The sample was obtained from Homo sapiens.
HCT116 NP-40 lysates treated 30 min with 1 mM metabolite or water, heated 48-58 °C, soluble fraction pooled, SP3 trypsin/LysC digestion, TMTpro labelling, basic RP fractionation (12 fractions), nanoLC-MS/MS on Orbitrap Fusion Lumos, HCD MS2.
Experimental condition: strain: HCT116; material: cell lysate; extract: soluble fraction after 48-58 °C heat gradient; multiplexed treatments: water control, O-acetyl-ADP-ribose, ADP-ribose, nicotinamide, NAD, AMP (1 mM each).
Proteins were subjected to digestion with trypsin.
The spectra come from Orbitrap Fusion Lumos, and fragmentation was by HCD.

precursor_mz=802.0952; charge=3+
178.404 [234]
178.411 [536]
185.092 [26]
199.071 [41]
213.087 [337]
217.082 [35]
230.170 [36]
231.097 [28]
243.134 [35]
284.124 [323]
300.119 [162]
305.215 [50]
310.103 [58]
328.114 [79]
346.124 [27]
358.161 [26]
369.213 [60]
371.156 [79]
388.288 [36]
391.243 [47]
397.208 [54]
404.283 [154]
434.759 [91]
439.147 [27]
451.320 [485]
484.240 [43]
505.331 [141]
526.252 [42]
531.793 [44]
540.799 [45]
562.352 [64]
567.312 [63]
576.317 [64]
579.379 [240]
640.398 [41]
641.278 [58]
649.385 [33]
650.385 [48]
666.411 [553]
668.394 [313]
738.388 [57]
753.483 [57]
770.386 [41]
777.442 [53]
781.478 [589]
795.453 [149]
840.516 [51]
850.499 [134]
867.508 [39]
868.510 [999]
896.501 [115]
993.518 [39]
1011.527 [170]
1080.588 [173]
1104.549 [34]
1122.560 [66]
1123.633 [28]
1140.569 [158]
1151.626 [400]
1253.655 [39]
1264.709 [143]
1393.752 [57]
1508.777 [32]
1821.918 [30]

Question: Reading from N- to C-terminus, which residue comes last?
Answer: Residue: lysine (K).

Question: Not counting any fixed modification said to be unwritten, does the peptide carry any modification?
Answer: Yes (a TMTpro tag on the N-terminus and a TMTpro tag on K16).

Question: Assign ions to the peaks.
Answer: 451.32 is y1 +K[TMTpro], 579.38 is y2 +Q, 666.41 is y3 +S, 795.45 is y4 +E, 896.50 is y5 +T, 1011.53 is y6 +D, 1140.57 is y7 +E, 1253.66 is y8 +I, 404.28 is b1 +[TMTpro]-V, 505.33 is b2 +T, 668.39 is b3 +Y, 781.48 is b4 +L, 868.51 is b5 +S, 1080.59 is b7 +PD, 1151.63 is b8 +A, 1264.71 is b9 +I, 1393.75 is b10 +E, 1508.78 is b11 +D, 562.35 is y2-NH3, 649.39 is y3-NH3, 777.44 is y4-H2O, 993.52 is y6-H2O, 1122.56 is y7-H2O, 650.39 is b3-H2O, 850.50 is b5-H2O, 640.40 is a3, 753.48 is a4, 840.52 is a5, 1123.63 is a8, 185.09 is int(SP), 199.07 is int(DT-H2O), 213.09 is int(PD), 217.08 is int(DT), 231.10 is int(TE), 243.13 is int(IE), 284.12 is int(PDA), 300.12 is int(SPD), 328.11 is int(EDT-H2O), 346.12 is int(EDT), 358.16 is int(IED), 371.16 is int(SPDA), 397.21 is int(PDAI), 526.25 is int(PDAIE), 641.28 is int(PDAIED), 305.22 is whole tag

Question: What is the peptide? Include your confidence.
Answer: [TMTpro]-VTYLSPDAIEDTESQK[TMTpro] (confident, 99%)